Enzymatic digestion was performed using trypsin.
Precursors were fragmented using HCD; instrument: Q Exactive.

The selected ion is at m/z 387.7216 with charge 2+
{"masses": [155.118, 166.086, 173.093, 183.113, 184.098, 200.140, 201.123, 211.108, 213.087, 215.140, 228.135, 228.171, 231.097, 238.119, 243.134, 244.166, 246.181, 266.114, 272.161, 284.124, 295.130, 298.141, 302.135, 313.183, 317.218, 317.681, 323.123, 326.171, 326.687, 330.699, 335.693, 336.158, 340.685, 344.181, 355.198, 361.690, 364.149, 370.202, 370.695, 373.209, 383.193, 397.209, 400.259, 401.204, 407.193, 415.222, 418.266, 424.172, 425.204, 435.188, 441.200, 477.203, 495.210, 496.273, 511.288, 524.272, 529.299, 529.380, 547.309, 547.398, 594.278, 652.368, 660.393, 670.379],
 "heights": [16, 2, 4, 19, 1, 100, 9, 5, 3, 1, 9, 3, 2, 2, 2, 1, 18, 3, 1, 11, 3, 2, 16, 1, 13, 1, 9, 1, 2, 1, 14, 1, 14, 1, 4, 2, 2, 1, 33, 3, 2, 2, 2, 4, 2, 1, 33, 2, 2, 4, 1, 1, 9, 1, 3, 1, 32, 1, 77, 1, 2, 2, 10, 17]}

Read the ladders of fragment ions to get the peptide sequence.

The 2+ precursor at m/z 387.7216 corresponds to a neutral mass of 773.429 Da.

y series (read from the C-terminus; start 19.018, water plus a proton):
y2 246.181: +227.163 = maybe K + V; order not shown
y3 317.218: +71.037 = A
y4 418.266: +101.048 = T
y5 547.309: +129.043 = E
y6 660.393: +113.084 = L/I
From the end of the y ladder to the whole peptide (MH+): 114.04 = N

Sequence with mass gaps: NLETA[227.163 Da]. Read L as L or I.

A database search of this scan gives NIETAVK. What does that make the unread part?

227.163 Da is VK, whose residues add up to 227.163.
The whole peptide comes to 773.428 Da, against 773.429 measured.

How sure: 0.99
Peak identities:
y2 +VK 246.18
y3 +A 317.22
y4 +T 418.27
y5 +E 547.31
y6 +I 660.39
y6^2+ 330.70
b2 +NI 228.14
y2-18 228.17
y4-18 400.26
y4-17^2+ 201.12
y5-18 529.30
b2-17 211.11
b4-17 441.20
a2 200.14
internal-TA 173.09
internal-ET-18 213.09
internal-IE-28 215.14
internal-ET 231.10
internal-IE 243.13
internal-TAV 272.16
internal-ETA-18 284.12
internal-ETA 302.14
internal-IET-18 326.17
internal-IET 344.18
internal-ETAV 401.20